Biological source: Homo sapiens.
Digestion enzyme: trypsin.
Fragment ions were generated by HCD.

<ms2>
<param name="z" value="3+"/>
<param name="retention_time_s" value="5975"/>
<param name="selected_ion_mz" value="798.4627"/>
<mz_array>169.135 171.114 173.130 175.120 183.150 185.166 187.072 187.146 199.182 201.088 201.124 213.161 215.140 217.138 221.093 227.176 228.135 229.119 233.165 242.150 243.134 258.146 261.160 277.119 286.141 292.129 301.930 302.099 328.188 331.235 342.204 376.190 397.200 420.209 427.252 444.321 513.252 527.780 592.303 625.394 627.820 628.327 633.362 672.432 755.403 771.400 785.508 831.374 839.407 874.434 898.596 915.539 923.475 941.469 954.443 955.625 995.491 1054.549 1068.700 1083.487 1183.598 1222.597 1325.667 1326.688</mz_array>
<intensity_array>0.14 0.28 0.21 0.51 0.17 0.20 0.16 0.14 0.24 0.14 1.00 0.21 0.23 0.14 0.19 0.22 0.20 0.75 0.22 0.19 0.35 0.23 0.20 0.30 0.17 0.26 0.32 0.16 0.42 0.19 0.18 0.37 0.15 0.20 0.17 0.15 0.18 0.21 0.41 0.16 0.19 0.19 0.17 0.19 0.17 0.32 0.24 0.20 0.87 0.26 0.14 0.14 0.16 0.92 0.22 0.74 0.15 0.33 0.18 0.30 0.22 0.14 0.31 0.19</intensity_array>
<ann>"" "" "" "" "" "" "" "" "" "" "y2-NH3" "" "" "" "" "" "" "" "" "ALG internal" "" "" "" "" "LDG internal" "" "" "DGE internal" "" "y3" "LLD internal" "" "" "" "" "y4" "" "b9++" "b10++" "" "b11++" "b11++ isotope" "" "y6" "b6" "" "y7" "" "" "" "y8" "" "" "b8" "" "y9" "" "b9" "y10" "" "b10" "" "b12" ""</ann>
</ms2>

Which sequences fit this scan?
RLQELDGELEAALGLLDIILAK 99%

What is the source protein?
Stalled ribosome sensor GCN1 (GCN1, Q92616), residues 847 to 868.

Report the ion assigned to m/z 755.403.
m/z 755.403 is assigned as b6, that is, the first 6 residues (RLQELD), charge 1+.